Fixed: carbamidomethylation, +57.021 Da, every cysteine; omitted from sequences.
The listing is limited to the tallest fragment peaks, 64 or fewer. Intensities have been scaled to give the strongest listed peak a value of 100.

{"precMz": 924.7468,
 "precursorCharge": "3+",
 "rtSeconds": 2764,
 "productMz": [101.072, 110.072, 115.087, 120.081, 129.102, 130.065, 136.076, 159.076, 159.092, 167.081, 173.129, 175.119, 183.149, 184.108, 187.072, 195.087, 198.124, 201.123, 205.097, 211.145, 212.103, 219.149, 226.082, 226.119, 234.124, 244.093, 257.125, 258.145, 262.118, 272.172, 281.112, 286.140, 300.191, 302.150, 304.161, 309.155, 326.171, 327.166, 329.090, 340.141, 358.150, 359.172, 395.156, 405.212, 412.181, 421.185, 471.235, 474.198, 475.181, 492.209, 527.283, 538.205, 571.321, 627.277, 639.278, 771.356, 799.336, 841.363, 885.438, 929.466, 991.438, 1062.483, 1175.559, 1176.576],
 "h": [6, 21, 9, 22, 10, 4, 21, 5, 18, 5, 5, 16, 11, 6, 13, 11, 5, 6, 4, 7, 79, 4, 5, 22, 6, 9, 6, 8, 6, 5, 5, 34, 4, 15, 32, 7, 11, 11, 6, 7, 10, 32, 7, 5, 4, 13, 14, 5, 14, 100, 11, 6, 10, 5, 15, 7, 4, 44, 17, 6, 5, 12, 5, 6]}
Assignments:
175.119: y1 +R
304.161: y2 +E
841.363: y7
421.185: y7++
799.336: y13++
195.087: b2 +HG
358.150: b3 +Y
471.235: b4 +I
771.356: b6 +WN
991.438: b8 +YG
1062.483: b9 +A
1175.559: b10 +L
412.181: y7-H2O++
340.141: b3-H2O
309.155: int. PQT-H2O
327.166: int. PQT
405.212: int. YGAL
538.205: int. PGHMD
101.072: imm(Q)
110.072: imm(H)
136.076: imm(Y)
159.092: imm(W)
Best candidate: HGYIWNYGALPQTWEDPGHMDER (prob. 0.90)
Formula: C125H170N34O37S
Share of listed intensity explained: 33%
Backbone bonds with an ion: 10 of 22
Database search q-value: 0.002
Precursor neutral mass: 2771.219 Da
Termini: one end was not made by the enzyme
Order taken from the database: H1-G2, W5-N6, Y7-G8, P11-D16, P17-D21

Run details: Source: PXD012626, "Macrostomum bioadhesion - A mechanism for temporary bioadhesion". Sample origin: Macrostomum lignano. The sample: strain: DV1. The proteins underwent trypsin digestion. These are HCD spectra acquired on Q Exactive.